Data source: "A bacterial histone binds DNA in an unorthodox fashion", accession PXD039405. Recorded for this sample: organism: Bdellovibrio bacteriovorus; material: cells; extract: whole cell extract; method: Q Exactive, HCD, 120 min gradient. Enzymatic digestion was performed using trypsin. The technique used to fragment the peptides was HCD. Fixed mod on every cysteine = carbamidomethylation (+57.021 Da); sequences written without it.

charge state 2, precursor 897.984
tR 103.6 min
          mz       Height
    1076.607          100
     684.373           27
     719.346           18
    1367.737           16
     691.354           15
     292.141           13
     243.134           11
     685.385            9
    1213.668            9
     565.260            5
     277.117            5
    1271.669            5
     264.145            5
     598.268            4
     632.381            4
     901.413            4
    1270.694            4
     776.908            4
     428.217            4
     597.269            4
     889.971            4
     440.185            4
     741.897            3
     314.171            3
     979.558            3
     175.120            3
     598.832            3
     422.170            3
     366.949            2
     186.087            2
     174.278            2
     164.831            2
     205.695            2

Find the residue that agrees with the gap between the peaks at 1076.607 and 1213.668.
Observed 137.061, residue mass 137.059, matched to histidine (H).

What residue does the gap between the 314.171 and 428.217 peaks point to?
The interval measures 114.046 and matches asparagine (N), residue mass 114.043.

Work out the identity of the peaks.
y1+: 175.12
internal AN: 186.09
b2+: 243.13
internal PGH: 292.14
b3+: 314.17
b4+: 428.22
b6-NH3+: 565.26
y11-NH3++: 598.83
y6+: 632.38
y13++: 684.37
a7+: 691.35
b7+: 719.35
y15++: 776.91
y9+: 979.56
y10+: 1076.61
y11+: 1213.67
y12+: 1270.69
y13+: 1367.74

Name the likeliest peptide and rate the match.
IEANPGHPFSISGLSIR
Assignment confidence: 90%

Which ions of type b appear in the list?
b2, b3, b4 and b7.

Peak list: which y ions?
y1, y6, y9, y10, y11, y12, y13 and y15.

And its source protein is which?
Molybdopterin oxidoreductase (B9G79_10835, A0A1Z3N9A3, Bdellovibrio bacteriovorus), residues 133 to 149.

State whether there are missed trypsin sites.
Count: 0.